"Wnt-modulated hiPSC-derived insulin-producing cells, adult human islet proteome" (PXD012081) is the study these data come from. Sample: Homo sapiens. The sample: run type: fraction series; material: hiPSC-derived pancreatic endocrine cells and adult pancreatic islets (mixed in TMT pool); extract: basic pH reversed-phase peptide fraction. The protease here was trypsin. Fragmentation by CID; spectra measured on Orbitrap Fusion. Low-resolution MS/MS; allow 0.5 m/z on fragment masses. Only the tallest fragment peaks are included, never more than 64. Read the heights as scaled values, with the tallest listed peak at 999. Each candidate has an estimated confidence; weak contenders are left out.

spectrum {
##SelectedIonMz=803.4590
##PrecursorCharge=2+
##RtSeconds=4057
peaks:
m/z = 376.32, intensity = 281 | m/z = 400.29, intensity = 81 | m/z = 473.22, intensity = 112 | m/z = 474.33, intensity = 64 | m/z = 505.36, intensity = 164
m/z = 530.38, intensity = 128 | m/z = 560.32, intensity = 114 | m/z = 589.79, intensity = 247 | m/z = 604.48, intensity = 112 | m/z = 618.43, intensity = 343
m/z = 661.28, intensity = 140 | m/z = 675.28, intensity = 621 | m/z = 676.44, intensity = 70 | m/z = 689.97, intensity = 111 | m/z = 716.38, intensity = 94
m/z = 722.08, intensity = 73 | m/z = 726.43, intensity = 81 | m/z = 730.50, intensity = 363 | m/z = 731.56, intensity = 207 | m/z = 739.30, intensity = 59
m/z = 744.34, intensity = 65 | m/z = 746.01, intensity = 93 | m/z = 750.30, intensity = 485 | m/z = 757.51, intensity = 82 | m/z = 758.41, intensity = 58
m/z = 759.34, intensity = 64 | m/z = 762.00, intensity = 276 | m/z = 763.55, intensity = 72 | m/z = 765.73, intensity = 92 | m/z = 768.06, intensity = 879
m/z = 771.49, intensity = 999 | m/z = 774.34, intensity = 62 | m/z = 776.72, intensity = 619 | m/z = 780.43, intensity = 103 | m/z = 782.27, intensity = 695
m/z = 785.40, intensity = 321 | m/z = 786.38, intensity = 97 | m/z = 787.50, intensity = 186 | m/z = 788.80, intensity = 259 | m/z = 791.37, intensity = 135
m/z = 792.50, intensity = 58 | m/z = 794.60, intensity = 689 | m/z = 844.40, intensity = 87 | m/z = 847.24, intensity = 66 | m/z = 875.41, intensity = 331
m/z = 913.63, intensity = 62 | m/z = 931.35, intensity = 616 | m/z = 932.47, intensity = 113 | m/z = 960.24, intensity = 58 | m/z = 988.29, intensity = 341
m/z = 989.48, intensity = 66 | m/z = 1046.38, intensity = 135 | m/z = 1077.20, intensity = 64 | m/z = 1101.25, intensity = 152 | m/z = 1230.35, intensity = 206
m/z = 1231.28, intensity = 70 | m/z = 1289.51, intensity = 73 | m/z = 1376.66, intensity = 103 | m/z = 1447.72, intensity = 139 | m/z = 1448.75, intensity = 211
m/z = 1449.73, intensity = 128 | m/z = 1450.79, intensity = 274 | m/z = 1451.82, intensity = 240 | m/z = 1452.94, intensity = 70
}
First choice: [+229.1629]-SNEDSLILEK[+229.1629], probability 99%
Precursor error: +0.5 ppm
Share of listed intensity explained: 31%
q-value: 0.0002
From protein: PHD finger protein 14 (PHF14, O94880)
Residues whose order the peaks leave open: N2-E3
Assignments: 376.32 y1+; 505.36 y2+; 618.43 y3+; 844.40 y5+; 931.35 y6+; 1046.38 y7+; 1289.51 y9+; 560.32 b3+; 675.28 b4+; 875.41 b6+; 988.29 b7+; 913.63 y6-H2O+; 744.34 b5-H2O+; 794.60 parent-H2O++; 676.44 b4+ isotope; 932.47 y6+ isotope; 989.48 b7+ isotope